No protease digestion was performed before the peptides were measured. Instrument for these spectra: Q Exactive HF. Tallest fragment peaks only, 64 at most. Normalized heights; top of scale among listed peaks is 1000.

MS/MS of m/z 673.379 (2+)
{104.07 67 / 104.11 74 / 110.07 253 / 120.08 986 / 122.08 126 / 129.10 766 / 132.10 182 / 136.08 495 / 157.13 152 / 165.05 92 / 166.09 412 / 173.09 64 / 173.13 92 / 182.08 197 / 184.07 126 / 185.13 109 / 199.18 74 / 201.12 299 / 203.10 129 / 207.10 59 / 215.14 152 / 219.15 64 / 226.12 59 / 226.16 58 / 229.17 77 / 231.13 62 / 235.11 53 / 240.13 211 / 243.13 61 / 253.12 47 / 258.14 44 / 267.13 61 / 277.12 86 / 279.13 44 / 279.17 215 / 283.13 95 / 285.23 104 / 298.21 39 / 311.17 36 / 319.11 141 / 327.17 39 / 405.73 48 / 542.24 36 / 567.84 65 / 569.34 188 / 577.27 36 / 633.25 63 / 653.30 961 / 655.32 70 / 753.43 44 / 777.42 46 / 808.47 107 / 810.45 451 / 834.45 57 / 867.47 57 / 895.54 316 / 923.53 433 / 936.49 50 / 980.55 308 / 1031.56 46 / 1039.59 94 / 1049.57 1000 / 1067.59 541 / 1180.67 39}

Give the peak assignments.
y1+ 166.09, y2+ 279.17, y8+ 777.42, b5+ 569.34, b7+ 753.43, b8+ 810.45, b8++ 405.73, b9+ 923.53, b10+ 980.55, b11+ 1067.59, b12+ 1180.67, b11-H2O+ 1049.57, a2+ 199.18, a9+ 895.54, a11+ 1039.59, internal-SI-CO 173.13, internal-SI 201.12, internal-SGI-H2O 240.13, internal-SGI 258.14, imm. F 120.08

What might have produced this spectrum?
  LLRDAPSGIGSIF 0.99

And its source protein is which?
Interferon-induced protein with tetratricopeptide repeats 3 (IFIT3, O14879, Homo sapiens), residues 445 to 457.

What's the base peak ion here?
At m/z 1049.57 the ion is b11-H2O+, which denotes the first 11 residues (LLRDAPSGIGS), charge 1+ after loss of water.

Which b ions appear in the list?
b5, b7, b8, b9, b10, b11 and b12.

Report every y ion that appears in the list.
y1, y2 and y8.